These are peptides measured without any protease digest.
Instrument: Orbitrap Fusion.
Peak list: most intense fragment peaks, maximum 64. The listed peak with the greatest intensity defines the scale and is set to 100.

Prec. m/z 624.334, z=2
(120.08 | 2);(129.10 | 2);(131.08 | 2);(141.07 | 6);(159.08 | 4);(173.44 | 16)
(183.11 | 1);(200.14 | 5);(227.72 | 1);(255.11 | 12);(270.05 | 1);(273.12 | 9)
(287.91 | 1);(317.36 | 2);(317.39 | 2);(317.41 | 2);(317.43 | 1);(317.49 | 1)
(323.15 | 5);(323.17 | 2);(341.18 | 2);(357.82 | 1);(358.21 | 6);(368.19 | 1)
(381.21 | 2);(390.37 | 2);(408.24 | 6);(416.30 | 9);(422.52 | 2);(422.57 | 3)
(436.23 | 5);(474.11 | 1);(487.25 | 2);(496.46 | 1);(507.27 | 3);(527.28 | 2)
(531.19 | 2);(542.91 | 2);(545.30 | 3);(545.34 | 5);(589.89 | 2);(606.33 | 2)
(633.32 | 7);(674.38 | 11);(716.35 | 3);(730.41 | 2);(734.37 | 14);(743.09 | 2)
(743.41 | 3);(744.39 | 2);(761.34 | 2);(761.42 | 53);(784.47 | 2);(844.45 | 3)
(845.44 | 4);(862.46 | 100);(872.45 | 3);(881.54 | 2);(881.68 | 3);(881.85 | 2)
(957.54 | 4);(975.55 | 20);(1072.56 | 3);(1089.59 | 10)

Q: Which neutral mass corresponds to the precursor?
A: With 1.00728 as the proton mass, (m/z − 1.00728) × 2 = 1246.653 Da.

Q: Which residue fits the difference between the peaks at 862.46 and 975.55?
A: The separation is 113.09, consistent with leucine or isoleucine (L/I) at residue mass 113.08.

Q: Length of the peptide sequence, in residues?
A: 11 residues.

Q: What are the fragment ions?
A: 416.30: y3; 545.34: y4; 674.38: y5; 761.42: y6; 381.21: y6^2+; 862.46: y7; 975.55: y8; 1089.59: y9; 545.30: y9^2+; 159.08: b2; 273.12: b3; 487.25: b5; 129.10: y1-H2O; 743.41: y6-H2O; 744.39: y6-NH3; 844.45: y7-H2O; 845.44: y7-NH3; 957.54: y8-H2O; 1072.56: y9-NH3; 141.07: b2-H2O; 255.11: b3-H2O; 368.19: b4-H2O; 131.08: a2

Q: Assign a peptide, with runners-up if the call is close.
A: GTNLTSEELRK
Reliability: 99%

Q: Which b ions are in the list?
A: b2, b3 and b5.

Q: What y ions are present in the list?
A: y3, y4, y5, y6, y7, y8 and y9.